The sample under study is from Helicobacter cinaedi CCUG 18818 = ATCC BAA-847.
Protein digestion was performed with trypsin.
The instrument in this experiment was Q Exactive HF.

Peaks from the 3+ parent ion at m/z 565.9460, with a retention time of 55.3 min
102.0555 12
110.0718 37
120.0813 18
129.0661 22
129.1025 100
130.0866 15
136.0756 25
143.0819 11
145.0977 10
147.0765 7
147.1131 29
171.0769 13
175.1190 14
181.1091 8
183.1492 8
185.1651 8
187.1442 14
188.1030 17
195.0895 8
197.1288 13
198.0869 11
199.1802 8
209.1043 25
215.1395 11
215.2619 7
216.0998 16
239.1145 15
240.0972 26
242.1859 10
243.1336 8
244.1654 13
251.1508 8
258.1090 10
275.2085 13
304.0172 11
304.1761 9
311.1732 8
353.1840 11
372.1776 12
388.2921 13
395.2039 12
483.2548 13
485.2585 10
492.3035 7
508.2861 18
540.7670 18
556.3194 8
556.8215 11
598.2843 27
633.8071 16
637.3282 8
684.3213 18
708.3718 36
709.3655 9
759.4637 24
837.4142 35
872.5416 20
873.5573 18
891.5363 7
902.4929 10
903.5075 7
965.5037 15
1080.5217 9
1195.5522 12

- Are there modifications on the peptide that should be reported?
  Yes, report deamidation on N6.

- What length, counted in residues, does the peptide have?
  It contains 15 residues.

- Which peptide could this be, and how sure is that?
  NTITAN[Deamidated]DKEAELGYR [near certain, 99%]

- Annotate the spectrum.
  102.0555 imm. E; 136.0756 imm. Y; 175.1190 y1; 188.1030 a2; 198.0869 b2-H2O; 216.0998 b2; 311.1732 b3-H2O; 395.2039 y3; 483.2548 y8++; 508.2861 y4; 540.7670 y9++; 598.2843 y10++; 633.8071 y11++; 637.3282 y5; 684.3213 y12++; 708.3718 y6; 837.4142 y7; 965.5037 y8; 1080.5217 y9; 1195.5522 y10

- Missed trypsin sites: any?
  1 left uncut: after K8.